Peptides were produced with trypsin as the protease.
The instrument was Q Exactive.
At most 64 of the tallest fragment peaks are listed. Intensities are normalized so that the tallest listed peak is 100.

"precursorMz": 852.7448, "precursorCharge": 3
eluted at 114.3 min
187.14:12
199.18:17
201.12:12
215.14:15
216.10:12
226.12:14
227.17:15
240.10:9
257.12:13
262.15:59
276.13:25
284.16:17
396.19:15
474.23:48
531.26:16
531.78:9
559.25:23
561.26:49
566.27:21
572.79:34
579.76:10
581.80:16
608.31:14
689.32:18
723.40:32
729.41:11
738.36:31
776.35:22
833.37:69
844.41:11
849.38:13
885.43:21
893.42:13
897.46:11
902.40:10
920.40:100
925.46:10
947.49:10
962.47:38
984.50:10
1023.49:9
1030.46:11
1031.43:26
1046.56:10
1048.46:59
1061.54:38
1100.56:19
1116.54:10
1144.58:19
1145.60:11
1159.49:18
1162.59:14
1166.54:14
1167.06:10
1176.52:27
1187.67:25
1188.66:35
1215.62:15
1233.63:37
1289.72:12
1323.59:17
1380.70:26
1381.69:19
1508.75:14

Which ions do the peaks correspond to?
262.15 → y2
474.23 → y4
561.26 → y5
689.32 → y6
776.35 → y7
833.37 → y8
920.40 → y9
1048.46 → y10
1176.52 → y11
1323.59 → y12
566.27 → b5
849.38 → b8
962.47 → b9
1061.54 → b10
1162.59 → b11
581.80 → b11²⁺
1233.63 → b12
1380.70 → b13
1508.75 → b14
902.40 → y9-H2O
1030.46 → y10-H2O
1031.43 → y10-NH3
1159.49 → y11-NH3
579.76 → y11-H2O²⁺
1144.58 → b11-H2O
572.79 → b11-H2O²⁺
1215.62 → b12-H2O
608.31 → b12-H2O²⁺
925.46 → b18-H2O²⁺
201.12 → internal VT
216.10 → internal QS
257.12 → internal QQ
276.13 → internal FQ

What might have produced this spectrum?
SPLMHPDALVTAFQQSGSQSPDSR
Probability: 98%

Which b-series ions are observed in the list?
b5, b8, b9, b10, b11, b12, b13 and b14.

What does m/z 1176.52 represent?
The annotation at m/z 1176.52 is y11, which stands for the last 11 residues (QQSGSQSPDSR), charge 1+.

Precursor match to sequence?
Against the calculated m/z of 852.7431, the error is +2.0 ppm.

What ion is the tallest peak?
The identity of the m/z 920.40 peak is y9: the last 9 residues (SGSQSPDSR), charge 1+.